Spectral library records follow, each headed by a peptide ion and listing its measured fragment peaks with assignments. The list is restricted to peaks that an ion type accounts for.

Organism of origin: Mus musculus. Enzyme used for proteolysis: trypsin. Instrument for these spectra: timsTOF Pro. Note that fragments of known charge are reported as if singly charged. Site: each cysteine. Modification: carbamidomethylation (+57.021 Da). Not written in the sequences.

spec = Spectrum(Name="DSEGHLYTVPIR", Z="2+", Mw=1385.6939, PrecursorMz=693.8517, moz=np.array([368.228, 385.251, 484.324, 498.192, 526.190, 585.368, 611.276, 639.272, 748.435, 802.338, 861.520, 885.373, 903.396, 984.433, 998.569, 1055.594, 1184.647, 1271.686, 1386.696]), intensity=np.array([2.3, 5.7, 1.6, 6.6, 10.1, 7.6, 5.3, 8.2, 28.8, 5.5, 15.8, 3.5, 2.1, 2.0, 8.4, 7.1, 2.5, 7.7, 100.0]), label=["y3-NH3+", "y3+", "y4+", "a5+", "b5+", "y5+", "a6+", "b6+", "y6+", "b7+", "y7+", "b8-H2O+", "b8+", "b9-H2O+", "y8+", "y9+", "y10+", "y11+", "parent+"])
ID confidence: confident, 99%

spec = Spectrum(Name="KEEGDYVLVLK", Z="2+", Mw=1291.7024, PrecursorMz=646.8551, moz=np.array([387.192, 472.346, 722.300, 804.345, 821.366, 906.532, 917.440, 934.452, 1017.569, 1033.518, 1035.563, 1146.597, 1292.714]), intensity=np.array([8.1, 12.9, 28.5, 7.5, 63.0, 13.7, 8.2, 52.8, 6.8, 28.8, 26.4, 9.3, 100.0]), label=["b3+", "y4+", "b6+", "b7-NH3+", "b7+", "y8+", "b8-NH3+", "b8+", "y9-H2O+", "b9+", "y9+", "b10+", "parent+"])
ID confidence: confident, 99%